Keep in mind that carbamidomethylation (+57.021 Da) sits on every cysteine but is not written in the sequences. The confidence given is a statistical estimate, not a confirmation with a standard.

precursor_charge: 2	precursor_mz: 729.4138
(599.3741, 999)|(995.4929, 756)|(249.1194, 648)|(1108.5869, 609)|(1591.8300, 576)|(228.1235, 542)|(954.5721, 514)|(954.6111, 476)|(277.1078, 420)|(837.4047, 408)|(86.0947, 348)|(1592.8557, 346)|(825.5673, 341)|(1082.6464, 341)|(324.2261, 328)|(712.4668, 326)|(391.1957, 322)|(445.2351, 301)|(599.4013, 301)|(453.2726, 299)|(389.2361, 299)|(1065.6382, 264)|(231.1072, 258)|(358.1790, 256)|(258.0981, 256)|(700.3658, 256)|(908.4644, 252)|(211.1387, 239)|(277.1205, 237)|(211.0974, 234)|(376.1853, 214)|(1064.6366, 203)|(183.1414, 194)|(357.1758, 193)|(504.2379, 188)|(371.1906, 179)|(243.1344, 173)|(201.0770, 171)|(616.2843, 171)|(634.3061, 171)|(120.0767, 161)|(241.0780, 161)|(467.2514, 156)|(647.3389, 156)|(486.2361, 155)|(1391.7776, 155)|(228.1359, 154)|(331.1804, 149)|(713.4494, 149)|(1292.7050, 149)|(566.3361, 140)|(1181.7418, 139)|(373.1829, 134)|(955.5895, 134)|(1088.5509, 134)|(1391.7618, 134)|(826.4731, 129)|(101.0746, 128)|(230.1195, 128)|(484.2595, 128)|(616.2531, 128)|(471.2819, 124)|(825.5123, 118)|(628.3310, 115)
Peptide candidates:
- EFVQEILPLLEK - weak
- EFVQEIIPLLEK - weak
Precursor neutral mass: 1456.813 Da
Peak labels, taking the likeliest candidate: {"86.09": "immonium L/I", "249.12": "a_2+", "277.12": "b_2+", "324.23": "int ILP", "357.18": "int VQE", "358.18": "b_3-H2O+", "371.19": "int QEI", "376.19": "b_3+", "389.24": "y_3+", "453.27": "int EILP", "486.24": "b_4-H2O+", "504.24": "b_4+", "599.37": "y_5+", "616.25": "b_5-NH3+", "712.47": "y_6+", "954.57": "y_8+", "1064.64": "y_9-H2O+", "1065.64": "y_9-NH3+", "1082.65": "y_9+"}

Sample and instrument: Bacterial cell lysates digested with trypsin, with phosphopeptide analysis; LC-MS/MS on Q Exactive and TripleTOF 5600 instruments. Recorded for this sample: organism: Helicobacter pylori. Digested with trypsin.